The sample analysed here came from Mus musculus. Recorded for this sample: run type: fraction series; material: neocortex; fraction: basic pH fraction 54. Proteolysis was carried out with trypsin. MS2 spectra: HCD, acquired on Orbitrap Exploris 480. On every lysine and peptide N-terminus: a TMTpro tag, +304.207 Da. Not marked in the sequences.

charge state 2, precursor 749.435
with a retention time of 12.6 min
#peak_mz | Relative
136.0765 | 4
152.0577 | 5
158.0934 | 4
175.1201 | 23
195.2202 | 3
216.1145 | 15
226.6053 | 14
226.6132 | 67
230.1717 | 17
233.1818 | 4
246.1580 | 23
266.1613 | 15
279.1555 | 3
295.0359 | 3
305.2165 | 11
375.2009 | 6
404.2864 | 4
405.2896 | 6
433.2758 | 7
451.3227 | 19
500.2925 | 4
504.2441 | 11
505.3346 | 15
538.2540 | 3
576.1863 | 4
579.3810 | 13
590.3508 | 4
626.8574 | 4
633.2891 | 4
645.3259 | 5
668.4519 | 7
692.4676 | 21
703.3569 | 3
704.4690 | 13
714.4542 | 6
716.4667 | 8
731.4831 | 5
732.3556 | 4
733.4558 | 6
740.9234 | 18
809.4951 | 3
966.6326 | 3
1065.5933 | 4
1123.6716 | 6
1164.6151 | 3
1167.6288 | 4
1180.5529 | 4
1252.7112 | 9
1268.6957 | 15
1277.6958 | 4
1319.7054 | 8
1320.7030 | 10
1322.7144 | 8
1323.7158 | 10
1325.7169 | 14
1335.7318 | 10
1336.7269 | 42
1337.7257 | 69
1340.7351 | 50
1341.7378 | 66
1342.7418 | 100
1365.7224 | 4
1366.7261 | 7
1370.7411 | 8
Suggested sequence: QKEEEAR 0.99
PTMs: only the fixed ones
Chemical formula: C51[13C]14H110N14[15N]4O21
Monoisotopic mass: 1496.8444 Da
Bond coverage: 6 of 6
Order taken from the database: none
Identified fragments: 158.09 -> y1-NH3; 175.12 -> y1; 246.16 -> y2; 305.22 -> cleaved tag; 375.20 -> y3; 433.28 -> b1; 504.24 -> y4; 626.86 -> b5++; 633.29 -> y5; 740.92 -> parent-NH3++; 966.63 -> a3; 1065.59 -> y6; 1123.67 -> b4; 1252.71 -> b5